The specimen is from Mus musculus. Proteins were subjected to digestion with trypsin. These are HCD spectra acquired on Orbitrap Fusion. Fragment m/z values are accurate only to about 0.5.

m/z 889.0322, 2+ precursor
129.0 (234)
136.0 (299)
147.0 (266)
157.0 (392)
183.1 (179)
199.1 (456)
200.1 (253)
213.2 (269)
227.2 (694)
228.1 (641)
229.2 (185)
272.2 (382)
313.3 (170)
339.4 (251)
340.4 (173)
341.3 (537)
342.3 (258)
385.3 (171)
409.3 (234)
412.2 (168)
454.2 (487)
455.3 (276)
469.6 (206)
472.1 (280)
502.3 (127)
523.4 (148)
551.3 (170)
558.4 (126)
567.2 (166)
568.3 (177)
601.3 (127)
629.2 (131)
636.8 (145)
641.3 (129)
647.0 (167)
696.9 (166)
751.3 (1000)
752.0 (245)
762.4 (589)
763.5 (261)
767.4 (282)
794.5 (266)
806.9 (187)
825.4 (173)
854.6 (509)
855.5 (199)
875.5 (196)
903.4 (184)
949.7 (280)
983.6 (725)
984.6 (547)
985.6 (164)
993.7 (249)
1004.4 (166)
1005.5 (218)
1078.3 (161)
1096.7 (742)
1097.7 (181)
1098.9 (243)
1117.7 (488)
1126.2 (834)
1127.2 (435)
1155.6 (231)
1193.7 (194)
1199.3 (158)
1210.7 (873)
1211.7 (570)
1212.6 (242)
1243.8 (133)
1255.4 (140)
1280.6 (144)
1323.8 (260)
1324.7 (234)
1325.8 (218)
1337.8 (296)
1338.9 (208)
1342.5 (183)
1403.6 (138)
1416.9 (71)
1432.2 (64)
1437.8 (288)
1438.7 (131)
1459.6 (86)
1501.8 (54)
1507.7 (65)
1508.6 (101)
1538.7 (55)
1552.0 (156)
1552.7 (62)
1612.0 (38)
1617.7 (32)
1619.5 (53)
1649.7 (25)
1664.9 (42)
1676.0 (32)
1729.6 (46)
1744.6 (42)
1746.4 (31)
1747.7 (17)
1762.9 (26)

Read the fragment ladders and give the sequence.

The precursor, m/z 889.0322 with charge state 2+, has neutral mass 1776.050 Da.

Stepping through the y ions from the C-terminus, beginning from water plus a proton (19.018):
y2 272.2: +253.2 = a gap that fits P + R (order open)
y3 385.3: +113.1 = L/I
y? 767.4: +382.1 = a stretch of undetermined residues
y? 854.6: +87.2 = S
y? 983.6: +129.0 = E
y? 1096.7: +113.1 = L/I
y? 1210.7: +114.0 = N
y? 1323.8: +113.1 = L/I
y? 1437.8: +114.0 = N
From the final y ion to the whole peptide (MH+): 339.3 = a stretch of undetermined residues

Starting from a proton (1.007), the b series reads from the N-terminus:
b2 227.2: +226.2 = a gap that fits E + P, or L/I + L/I (order open)
b4 454.2: +227.0 = a gap that fits A + R, or K/Q + V, or L/I + N (order open)
b? 794.5: +340.3 = a stretch of undetermined residues

From b 227.2, y 1437.8 and the neutral mass: 113.1 = L/I

Putting the steps together: {226.2}LNLNLES{382.1}L{253.2}. This is not a full sequence. I and L are not distinguished.

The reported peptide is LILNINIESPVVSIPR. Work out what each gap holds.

226.2 = LI (calculated 226.168)
382.1 = PVVS (calculated 382.222)
253.2 = PR (calculated 253.154)
The peptide's calculated mass is 1776.051 Da.

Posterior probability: 99%
Identified fragments:
y11 1210.7
y10 1096.7
y9 983.6
b2 227.2
y11 isotope 1211.7
y9 isotope 984.6
y8 854.6
b4 454.2
a2 199.1
y1-H2O 157.0
y2 272.2
y13 1437.8
y7 767.4
b7 794.5
y12 1323.8
y12 isotope 1324.7
y8 isotope 855.5
y11-NH3 1193.7
y10 isotope 1097.7
y3 385.3
y13 isotope 1438.7